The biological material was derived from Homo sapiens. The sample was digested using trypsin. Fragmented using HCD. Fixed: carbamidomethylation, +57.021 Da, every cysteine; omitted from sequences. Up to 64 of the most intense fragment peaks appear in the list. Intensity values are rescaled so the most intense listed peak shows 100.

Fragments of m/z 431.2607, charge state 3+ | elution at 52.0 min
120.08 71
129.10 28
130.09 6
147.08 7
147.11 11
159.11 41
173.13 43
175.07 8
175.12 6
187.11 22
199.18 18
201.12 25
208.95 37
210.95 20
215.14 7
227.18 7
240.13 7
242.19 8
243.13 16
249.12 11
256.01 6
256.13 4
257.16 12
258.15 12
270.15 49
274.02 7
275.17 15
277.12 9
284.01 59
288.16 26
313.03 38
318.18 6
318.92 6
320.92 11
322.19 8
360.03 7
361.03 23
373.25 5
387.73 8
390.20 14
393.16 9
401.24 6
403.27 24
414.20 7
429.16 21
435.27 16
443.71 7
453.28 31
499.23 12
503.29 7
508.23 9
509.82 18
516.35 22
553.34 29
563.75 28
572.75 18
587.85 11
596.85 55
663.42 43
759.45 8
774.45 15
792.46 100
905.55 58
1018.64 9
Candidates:
1. VSSLIEFLKQK (near certain, 99%)
PTMs: none
Formula: C60H102N14O17
Error: +4.3 ppm
Backbone bonds with an ion: 10 of 10
Stretches of unproven order: none
Matched peaks:
y1 147.11
y2 275.17
y3 403.27
y4 516.35
y5 663.42
y6 792.46
y7 905.55
y7(2+) 453.28
y8 1018.64
y8(2+) 509.82
y9(2+) 553.34
y10(2+) 596.85
b2 187.11
y1-18 129.10
y1-17 130.09
y2-18 257.16
y2-17 258.15
y6-18 774.45
y6-18(2+) 387.73
y10-18(2+) 587.85
b3-18 256.13
a2 159.11
int(SS-28) 147.08
int(SL-28) 173.13
int(SS) 175.07
int(LI-28) 199.18
int(SL) 201.12
int(IE-28) 215.14
int(LI) 227.18
int(LK) 242.19
int(IE) 243.13
int(EF-28) 249.12
int(SSL-18) 270.15
int(EF) 277.12
int(SSL) 288.16
int(IEF) 390.20
int(SSLI) 401.24
int(LIEF) 503.29
immonium F 120.08